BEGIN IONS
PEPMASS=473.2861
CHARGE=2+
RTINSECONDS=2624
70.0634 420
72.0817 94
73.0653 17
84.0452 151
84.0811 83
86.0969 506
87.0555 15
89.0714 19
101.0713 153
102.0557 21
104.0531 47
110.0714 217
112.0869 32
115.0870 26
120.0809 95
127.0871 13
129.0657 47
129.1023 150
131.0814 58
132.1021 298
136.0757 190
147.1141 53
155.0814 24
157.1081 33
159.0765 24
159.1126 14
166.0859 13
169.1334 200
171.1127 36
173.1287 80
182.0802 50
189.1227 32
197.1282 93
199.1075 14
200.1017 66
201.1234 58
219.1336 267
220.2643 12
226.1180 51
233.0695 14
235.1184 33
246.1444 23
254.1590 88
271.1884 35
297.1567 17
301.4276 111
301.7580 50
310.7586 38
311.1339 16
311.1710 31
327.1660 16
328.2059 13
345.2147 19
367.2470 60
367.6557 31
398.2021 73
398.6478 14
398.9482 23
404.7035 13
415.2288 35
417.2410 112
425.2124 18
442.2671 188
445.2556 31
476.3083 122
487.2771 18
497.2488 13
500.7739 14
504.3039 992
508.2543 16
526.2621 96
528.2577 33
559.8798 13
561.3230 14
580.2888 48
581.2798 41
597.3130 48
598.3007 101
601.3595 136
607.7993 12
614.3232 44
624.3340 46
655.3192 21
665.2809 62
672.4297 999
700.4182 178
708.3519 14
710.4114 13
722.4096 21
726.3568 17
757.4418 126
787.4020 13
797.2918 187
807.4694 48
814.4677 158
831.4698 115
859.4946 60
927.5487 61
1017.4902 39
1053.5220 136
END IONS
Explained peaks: 132.1021 = y(1) | 189.1227 = y(2) | 246.1444 = y(3) | 345.2147 = y(4) | 442.2671 = y(5) | 254.1590 = b(2) | 367.2470 = b(3) | 504.3039 = b(4) | 601.3595 = b(5) | 700.4182 = b(6) | 757.4418 = b(7) | 814.4677 = b(8) | 171.1127 = y(2)-H2O | 487.2771 = b(4)-NH3 | 476.3083 = a(4) | 672.4297 = a(6) | 311.1710 = internal-PVGG | 445.2556 = internal-PIHP | 70.0634 = imm P | 72.0817 = imm V | 86.0969 = imm L/I | 110.0714 = imm H | 112.0869 = imm R-NH3
Proposed peptides: {"RPIHPVGGL": "99%"}
Modified residues: none; Molecular formula: C43H72N14O10; Calculated mass: 944.5556 Da; Mass error: +2.2 ppm; Matched intensity: 54%; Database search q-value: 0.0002; From protein: Cadherin EGF LAG seven-pass G-type receptor 2 (CELSR2, Q9HCU4); Location: 1264-1272; Organism: Homo sapiens

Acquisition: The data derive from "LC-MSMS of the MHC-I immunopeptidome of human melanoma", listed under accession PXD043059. The sample analysed here came from Homo sapiens. Sample conditions: extract: MHC class I immunoprecipitated peptides. These peptides were analyzed without prior protease digestion. Spectra were acquired on orbitrap.